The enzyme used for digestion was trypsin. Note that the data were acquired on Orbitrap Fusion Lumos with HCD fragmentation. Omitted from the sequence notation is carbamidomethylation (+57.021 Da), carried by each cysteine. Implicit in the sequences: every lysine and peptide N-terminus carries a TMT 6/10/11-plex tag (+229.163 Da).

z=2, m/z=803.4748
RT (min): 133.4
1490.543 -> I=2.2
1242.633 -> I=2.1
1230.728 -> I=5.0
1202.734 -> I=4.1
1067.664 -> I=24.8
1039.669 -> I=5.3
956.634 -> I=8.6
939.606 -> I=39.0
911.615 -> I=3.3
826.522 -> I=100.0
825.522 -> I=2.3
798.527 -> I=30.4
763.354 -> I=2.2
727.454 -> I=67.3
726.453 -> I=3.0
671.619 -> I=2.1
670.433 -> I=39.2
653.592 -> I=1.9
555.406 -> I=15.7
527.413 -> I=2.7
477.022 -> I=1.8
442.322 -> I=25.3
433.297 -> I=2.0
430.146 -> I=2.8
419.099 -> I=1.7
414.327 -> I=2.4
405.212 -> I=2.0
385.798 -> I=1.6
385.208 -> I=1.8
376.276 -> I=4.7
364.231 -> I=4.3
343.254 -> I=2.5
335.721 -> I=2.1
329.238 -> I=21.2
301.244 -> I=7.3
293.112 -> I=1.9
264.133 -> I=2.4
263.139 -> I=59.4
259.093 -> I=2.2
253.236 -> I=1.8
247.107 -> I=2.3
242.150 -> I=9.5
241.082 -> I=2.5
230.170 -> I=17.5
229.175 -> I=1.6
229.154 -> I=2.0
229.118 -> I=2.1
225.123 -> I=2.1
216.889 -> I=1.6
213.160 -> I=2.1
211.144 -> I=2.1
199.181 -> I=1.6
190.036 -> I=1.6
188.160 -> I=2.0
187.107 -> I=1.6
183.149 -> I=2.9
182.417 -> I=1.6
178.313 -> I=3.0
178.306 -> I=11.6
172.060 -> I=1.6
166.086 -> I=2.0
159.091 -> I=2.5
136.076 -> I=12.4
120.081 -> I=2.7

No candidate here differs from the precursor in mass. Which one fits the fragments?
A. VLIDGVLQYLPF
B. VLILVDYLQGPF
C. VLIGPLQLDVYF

Result: A, VLIDGVLQYLPF.

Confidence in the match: 99%
Marked peaks: 826.522: b6, 727.454: b5, 263.139: y2, 670.433: b4, 939.606: b7, 798.527: a6, 442.322: b2, 1067.664: b8, 329.238: b1, 230.170: intact tag, 555.406: b3, 136.076: immonium Y, 242.150: int. LQ, 301.244: a1, 1039.669: a8, 1230.728: b9, 1202.734: a9, 911.615: a7, 183.149: int. LP-CO, 527.413: a3, 120.081: immonium F, 414.327: a2, 213.160: int. VL, 229.118: int. ID, 211.144: int. LP, 405.212: int. LQY, 166.086: y1, 385.208: int. IDGV